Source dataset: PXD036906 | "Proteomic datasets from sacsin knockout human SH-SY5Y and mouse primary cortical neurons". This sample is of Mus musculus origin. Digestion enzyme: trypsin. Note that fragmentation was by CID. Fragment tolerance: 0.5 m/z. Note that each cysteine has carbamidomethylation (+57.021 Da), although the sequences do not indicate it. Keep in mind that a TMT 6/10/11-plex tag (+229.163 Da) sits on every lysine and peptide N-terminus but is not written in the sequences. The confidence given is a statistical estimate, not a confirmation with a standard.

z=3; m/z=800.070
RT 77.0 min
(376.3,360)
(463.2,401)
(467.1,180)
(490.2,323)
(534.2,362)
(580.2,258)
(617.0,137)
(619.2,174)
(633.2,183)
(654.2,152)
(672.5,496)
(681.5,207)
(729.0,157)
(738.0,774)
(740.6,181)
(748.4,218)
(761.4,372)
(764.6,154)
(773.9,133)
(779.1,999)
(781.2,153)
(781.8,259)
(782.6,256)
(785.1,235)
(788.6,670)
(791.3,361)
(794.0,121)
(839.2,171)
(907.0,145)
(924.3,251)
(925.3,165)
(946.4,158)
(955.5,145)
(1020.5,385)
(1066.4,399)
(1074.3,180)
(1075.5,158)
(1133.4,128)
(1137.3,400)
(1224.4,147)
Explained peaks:
y1: 376.3
y2: 490.2
y3: 619.2
y5: 924.3
b9^2: 617.0
b10^2: 681.5
b11^2: 738.0
b12^2: 781.8
b11-H2O^2: 729.0
y9-NH3^2 or y9-H2O^2: 654.2
precursor-H2O^3: 794.0
y5 M+1: 925.3
Candidates, best first:
1. WNTDNTLGTEISW(+31.99)ENK (prob. 40%)
Precursor neutral mass: 2397.188 Da